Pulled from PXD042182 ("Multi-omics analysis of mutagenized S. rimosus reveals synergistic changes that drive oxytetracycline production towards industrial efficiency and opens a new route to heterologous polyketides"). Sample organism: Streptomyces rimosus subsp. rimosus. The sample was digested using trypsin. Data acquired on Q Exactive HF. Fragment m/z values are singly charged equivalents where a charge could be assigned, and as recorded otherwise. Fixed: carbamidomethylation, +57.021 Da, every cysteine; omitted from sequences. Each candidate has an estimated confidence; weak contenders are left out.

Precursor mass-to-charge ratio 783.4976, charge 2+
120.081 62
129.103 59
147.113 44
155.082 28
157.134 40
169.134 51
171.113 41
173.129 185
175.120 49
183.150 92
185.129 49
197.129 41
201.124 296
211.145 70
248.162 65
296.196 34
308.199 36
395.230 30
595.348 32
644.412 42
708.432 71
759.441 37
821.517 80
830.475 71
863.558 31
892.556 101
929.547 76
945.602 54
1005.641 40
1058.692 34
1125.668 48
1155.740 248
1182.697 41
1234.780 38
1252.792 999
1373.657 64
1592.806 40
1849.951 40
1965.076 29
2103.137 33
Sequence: TVLPPLSSILIALTK (high)
Modifications: none | Elemental formula: C74H132N16O20 | Cleavages seen: 8 of 14 | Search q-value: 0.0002 | Source protein: Glutamine ABC transporter permease protein GlnM (glnM2, A0ABY3YXV8) | Residues: 141-155 | Order not fixed by the main ion series: T1-V2, S8-L13
Explained peaks: 147.113: y1 | 248.162: y2 | 945.602: y9 | 1058.692: y10 | 1155.740: y11 | 1252.792: y12 | 201.124: b2 | 708.432: b7 | 129.103: y1-H2O | 1234.780: y12-H2O | 296.196: b3-H2O | 173.129: a2 | 157.134: int. IA-CO | 183.150: int. LP-CO | 185.129: int. IA | 211.145: int. LP | 308.199: int. LPP | 395.230: int. PPLS | 595.348: int. PPLSSI